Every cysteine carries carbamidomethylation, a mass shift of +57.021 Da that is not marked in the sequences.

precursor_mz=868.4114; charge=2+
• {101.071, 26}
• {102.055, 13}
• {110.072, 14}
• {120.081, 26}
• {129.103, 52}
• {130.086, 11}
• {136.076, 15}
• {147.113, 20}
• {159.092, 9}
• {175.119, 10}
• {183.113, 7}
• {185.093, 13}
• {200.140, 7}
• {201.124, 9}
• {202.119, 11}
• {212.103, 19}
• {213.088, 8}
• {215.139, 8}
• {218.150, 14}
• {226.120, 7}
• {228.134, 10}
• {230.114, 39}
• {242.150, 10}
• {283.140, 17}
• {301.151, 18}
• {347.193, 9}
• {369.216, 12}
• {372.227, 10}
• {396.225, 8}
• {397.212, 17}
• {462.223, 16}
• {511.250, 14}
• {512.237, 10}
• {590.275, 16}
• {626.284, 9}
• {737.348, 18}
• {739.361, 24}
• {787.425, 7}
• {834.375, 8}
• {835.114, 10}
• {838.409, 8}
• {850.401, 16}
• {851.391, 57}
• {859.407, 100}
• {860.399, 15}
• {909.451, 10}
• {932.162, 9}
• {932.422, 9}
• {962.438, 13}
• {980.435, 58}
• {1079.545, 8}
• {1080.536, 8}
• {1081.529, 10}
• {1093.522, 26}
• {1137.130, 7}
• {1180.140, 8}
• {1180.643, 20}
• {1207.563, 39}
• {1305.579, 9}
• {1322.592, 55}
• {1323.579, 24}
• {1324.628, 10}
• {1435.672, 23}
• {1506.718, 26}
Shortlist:
  QTALDNLENFQDEAK	99%
Elemental formula: C73H114N20O29 | Calculated monoisotopic mass: 1734.8061 Da | Explained intensity: 72% | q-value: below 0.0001
What each peak is: [(101.07, "a1"), (102.06, "immonium E"), (120.08, "immonium F"), (129.10, "y1-H2O"), (130.09, "y1-NH3"), (147.11, "y1"), (200.14, "y2-H2O"), (201.12, "y2-NH3"), (202.12, "a2"), (212.10, "b2-H2O"), (213.09, "b2-NH3"), (218.15, "y2"), (228.13, "int NL"), (230.11, "b2"), (283.14, "b3-H2O"), (301.15, "b3"), (347.19, "y3"), (396.23, "b4-H2O"), (397.21, "b4-NH3"), (462.22, "y4"), (511.25, "b5-H2O"), (512.24, "b5-NH3"), (590.28, "y5"), (626.28, "b6-NH3"), (737.35, "y6"), (739.36, "b7-NH3"), (851.39, "y7"), (859.41, "prec-H2O^2"), (980.44, "y8"), (1093.52, "y9"), (1207.56, "y10"), (1322.59, "y11"), (1435.67, "y12"), (1506.72, "y13")]

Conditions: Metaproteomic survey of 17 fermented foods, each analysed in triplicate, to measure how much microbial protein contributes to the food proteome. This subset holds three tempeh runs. The sample: material: tempeh; extract: SDS lysate, S-Trap tryptic peptides. For digestion, trypsin was used. Instrument = Orbitrap Exploris 480; fragmentation = HCD.